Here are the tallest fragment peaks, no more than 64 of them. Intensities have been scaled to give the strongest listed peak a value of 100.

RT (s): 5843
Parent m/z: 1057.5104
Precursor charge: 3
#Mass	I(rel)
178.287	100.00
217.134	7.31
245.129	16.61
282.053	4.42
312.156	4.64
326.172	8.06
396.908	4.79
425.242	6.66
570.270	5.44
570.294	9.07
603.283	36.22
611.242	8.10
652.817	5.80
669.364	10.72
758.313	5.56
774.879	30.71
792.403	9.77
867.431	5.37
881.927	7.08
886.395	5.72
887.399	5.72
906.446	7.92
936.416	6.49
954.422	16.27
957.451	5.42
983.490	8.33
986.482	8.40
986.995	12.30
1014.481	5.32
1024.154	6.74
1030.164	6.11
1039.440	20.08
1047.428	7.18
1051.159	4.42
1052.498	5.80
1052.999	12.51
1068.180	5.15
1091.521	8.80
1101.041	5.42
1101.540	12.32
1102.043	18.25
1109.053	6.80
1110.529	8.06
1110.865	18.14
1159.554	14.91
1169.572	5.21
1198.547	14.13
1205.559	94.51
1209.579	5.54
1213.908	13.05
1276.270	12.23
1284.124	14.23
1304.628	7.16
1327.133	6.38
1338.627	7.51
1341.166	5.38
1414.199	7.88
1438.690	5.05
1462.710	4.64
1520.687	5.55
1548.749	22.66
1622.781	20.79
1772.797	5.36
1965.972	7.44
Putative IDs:
  LQYTDEGFPFPIDVPFVPSDNPTGAYQR (prob. 0.90)
Mods: none; Formula: C147H208N34O45; Calculated mass: 3169.5033 Da; Mass error: +1.9 ppm; Matched intensity: 43%; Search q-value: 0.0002; Neutral mass: 3169.509 Da; Order not fixed by the main ion series: L1-F8, P9-F10, P11-I12, D13-V14, P15-F16, P18-D20, P22-R28
Fragment matches: 1205.559 -> y11, 603.283 -> y11(2+), 774.879 -> y14(2+), 1548.749 -> y14, 1622.781 -> b14, 954.422 -> b8, 1198.547 -> b10, 986.995 -> y18(2+), 669.364 -> int. PFPIDV, 792.403 -> y7, 570.294 -> int. PFPID, 326.172 -> int. PID, 906.446 -> y8, 1965.972 -> b17, 1304.628 -> y12, 881.927 -> y16(2+), 1109.053 -> y20(2+), 425.242 -> int. PIDV, 936.416 -> b8-H2O, 652.817 -> y12(2+), 312.156 -> int. DVP

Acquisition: Derived from Escherichia coli. The sample: fraction: peptide SEC fraction 7. Protein cleavage by trypsin. The fragmentation method was HCD, and the measurements were made on Orbitrap Fusion Lumos.